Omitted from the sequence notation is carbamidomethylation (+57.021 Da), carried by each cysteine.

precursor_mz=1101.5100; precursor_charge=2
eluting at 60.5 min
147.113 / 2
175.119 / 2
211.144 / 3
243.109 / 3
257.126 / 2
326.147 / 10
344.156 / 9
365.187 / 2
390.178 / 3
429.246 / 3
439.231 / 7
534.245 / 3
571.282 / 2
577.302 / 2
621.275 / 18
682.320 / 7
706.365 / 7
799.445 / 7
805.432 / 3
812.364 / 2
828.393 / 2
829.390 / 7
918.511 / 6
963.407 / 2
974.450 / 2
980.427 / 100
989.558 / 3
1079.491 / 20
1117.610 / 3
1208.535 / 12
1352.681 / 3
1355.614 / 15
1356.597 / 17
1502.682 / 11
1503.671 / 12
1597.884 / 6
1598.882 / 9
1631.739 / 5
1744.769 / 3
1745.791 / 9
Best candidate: AANSINQFFEVPFDSNMNR at M+1 (probable)
Bonds covered: 12 of 18
Residues the ladder does not order: A1-N3, P12-D14, N16-N18
Assignments: {"175.119": "y1+", "534.245": "y4+", "621.275": "y5+", "980.427": "y8+", "1079.491": "y9+", "1208.535": "y10+", "1355.614": "y11+", "1502.682": "y12+", "1744.769": "y14+", "257.126": "b3+", "344.156": "b4+", "571.282": "b6+", "963.407": "y8-NH3+", "326.147": "b4-H2O+", "439.231": "b5-H2O+", "682.320": "b7-NH3+", "828.393": "b8-H2O+", "829.390": "b8-NH3+", "243.109": "int. NQ", "390.178": "int. NQF"}

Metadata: Sample from Homo sapiens. Fragmentation type: HCD.